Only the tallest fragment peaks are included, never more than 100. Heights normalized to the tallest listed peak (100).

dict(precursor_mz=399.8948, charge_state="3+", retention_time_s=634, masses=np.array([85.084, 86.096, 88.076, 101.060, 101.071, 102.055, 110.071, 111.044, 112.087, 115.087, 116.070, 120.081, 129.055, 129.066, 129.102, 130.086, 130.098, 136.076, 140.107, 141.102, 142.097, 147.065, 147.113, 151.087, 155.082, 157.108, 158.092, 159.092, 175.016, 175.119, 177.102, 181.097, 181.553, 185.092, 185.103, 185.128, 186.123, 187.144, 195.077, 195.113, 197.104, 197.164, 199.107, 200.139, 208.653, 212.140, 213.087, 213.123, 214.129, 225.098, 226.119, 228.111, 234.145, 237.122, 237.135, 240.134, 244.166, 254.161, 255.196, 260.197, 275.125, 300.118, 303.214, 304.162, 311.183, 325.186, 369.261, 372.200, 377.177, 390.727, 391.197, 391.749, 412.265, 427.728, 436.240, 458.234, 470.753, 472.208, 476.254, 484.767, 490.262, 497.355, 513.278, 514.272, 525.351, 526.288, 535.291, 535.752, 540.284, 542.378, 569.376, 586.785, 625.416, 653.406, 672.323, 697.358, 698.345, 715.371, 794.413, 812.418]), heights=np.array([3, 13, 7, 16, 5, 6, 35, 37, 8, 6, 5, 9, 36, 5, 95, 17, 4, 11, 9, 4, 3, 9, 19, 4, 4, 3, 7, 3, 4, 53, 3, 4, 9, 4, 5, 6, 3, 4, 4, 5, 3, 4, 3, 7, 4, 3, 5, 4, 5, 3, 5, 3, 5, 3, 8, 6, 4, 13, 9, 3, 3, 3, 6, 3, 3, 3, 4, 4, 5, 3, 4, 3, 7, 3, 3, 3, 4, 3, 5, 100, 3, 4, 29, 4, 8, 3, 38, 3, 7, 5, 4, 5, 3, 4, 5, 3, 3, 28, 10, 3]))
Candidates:
1. KTPRPQLSDR (0.99)
Modified residues: none; Precursor error: +0.0 ppm; Intensity explained: 32%; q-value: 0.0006; Taxon: Homo sapiens; Neutral mass: 1196.663 Da
Peaks accounted for: 484.767 is y8++, 175.119 is y1, 535.291 is y9++, 715.371 is y6, 86.096 is immonium L/I, 112.087 is immonium R-NH3, 158.092 is y1-NH3, 101.071 is immonium Q, 377.177 is y3, 476.254 is y8-NH3++, 213.123 is b2-NH3, 490.262 is y4, 427.728 is y7-NH3++, 237.122 is y4-NH3++, 698.345 is y6-NH3, 697.358 is y6-H2O, 526.288 is y9-H2O++, 212.140 is b2-H2O, 436.240 is y7++, 157.108 is y1-H2O

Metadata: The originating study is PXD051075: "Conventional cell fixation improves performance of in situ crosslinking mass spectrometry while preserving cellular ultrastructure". The study's record names Escherichia coli and Homo sapiens. Sample details: strain: A549; material: cells; treatment: no fixation; dose: 1 mM labeling reagent; time: 30 min labeling; medium: Ham's F-12K with 10% FBS. The proteins underwent trypsin digestion. Spectra from Orbitrap Eclipse, fragmentation method HCD.